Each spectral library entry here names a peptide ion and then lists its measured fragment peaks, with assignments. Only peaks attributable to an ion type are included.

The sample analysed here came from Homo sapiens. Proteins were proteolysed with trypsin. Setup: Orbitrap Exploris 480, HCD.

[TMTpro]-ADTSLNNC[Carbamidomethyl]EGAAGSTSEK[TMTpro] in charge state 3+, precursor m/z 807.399
143.081;5.6 internal-AA
171.076;10.5 internal-TS-H2O
187.071;5.0 internal-EG
189.087;5.5 internal-TS
200.102;6.0 internal-GAA
228.134;6.2 internal-LN
229.092;15.5 internal-NN
258.108;5.4 internal-EGA
275.080;10.0 internal-NC[Carbamidomethyl]
290.080;13.4 internal-C[Carbamidomethyl]E
305.214;17.1 cleaved tag
347.101;25.5 internal-C[Carbamidomethyl]EG
376.251;20.9 b1
404.122;5.1 internal-NC[Carbamidomethyl]E
451.319;73.3 y1
491.277;43.3 b2
562.351;7.2 y2-H2O
574.314;5.0 b3-H2O
580.361;43.7 y2
592.324;39.7 b3
649.383;5.2 y3-H2O
651.361;9.6 a4
661.346;47.6 b4-H2O
667.393;66.1 y3
679.357;100.0 b4
764.445;16.7 a5
768.441;36.2 y4
774.430;26.3 b5-H2O
792.440;85.5 b5
855.472;24.2 y5
878.488;7.1 a6
894.484;9.6 y6-H2O
906.483;61.3 b6
912.493;63.7 y6
983.530;30.4 y7
992.531;5.3 a7
1003.502;10.4 b7-NH3
1020.526;39.5 b7
1111.590;11.4 y9
Estimated confidence: near certain

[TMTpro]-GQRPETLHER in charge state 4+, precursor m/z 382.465
110.071;30.4 imm. H
112.087;9.9 imm. R-NH3
157.108;4.1 y1-H2O
158.092;21.2 y1-NH3
175.119;100.0 y1
221.114;11.6 y3^2
304.162;14.2 y2
305.214;4.8 cleaved tag
323.702;5.9 b3^2
362.236;3.5 b1
436.749;13.1 b5^2
441.221;16.4 y3
487.273;5.0 b6^2
554.304;3.0 y4
Estimated confidence: near certain

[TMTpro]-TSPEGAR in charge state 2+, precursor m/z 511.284
112.087;20.4 imm. R-NH3
157.108;5.2 y1-H2O
158.092;41.2 y1-NH3
175.119;100.0 y1
229.130;8.3 y2-NH3
246.156;9.7 y2
284.124;17.0 internal-PEG
286.151;20.6 y3-NH3
303.178;83.5 y3
305.215;8.2 cleaved tag
314.135;8.4 internal-SPE
355.161;16.5 internal-PEGA
378.267;4.4 a1
406.262;18.4 b1
465.299;4.5 a2
475.284;11.6 b2-H2O
493.294;45.8 b2
502.279;4.2 precursor-H2O^2
529.273;24.9 y5
599.278;12.1 y6-NH3
616.305;15.1 y6
691.394;7.9 a4
719.389;17.3 b4
776.412;18.4 b5
Estimated confidence: very likely